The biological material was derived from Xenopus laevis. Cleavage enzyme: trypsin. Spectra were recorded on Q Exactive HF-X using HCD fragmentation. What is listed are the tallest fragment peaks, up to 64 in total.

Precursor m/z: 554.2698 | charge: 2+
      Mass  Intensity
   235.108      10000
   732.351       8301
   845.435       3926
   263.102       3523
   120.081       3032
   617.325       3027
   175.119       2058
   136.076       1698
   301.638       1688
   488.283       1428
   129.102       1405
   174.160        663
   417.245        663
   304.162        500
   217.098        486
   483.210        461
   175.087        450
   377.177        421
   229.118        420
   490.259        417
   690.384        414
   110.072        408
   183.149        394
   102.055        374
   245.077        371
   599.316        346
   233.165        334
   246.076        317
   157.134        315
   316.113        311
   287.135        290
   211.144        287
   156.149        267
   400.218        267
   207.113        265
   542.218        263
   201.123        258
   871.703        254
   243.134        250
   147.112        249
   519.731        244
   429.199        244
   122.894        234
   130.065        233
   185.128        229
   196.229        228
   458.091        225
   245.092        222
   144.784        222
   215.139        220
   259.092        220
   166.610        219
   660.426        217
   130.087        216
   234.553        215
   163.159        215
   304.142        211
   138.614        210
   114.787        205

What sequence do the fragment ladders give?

The precursor ion at m/z 554.2698 carries charge 2+, so its neutral mass is 1106.525 Da.

Series: y; read from: C-terminus; start: water plus a proton (19.018):
y1 175.119: +156.101 = R
y2 304.162: +129.043 = E
y3 417.245: +113.083 = L/I
y4 488.283: +71.038 = A
y5 617.325: +129.042 = E
y6 732.351: +115.026 = D
y7 845.435: +113.084 = L/I
The last y ion falls 262.10 short of MH+, which corresponds to tentatively D + F, or M + M, order unknown

Sequence with mass gaps: <gap 262.10>LDEALER. Read L as L or I.

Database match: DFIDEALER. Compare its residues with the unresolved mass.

262.10 Da is DF, whose residues add up to 262.095.
The whole peptide comes to 1106.524 Da, against 1106.525 measured.

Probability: 0.99
Peak assignments:
- y1, 175.119
- y2, 304.162
- y3, 417.245
- y4, 488.283
- y5, 617.325
- y6, 732.351
- y7, 845.435
- b2, 263.102
- y2-NH3, 287.135
- y3-NH3, 400.218
- y5-H2O, 599.316
- b2-H2O, 245.092
- a2, 235.108
- int(AL-CO), 157.134
- int(AL), 185.128
- int(ID-CO), 201.123
- int(LE-CO), 215.139
- int(ID), 229.118
- int(LE), 243.134
- int(DE), 245.077
- int(DEA), 316.113
- int(IDEA), 429.199
- immonium E, 102.055
- immonium F, 120.081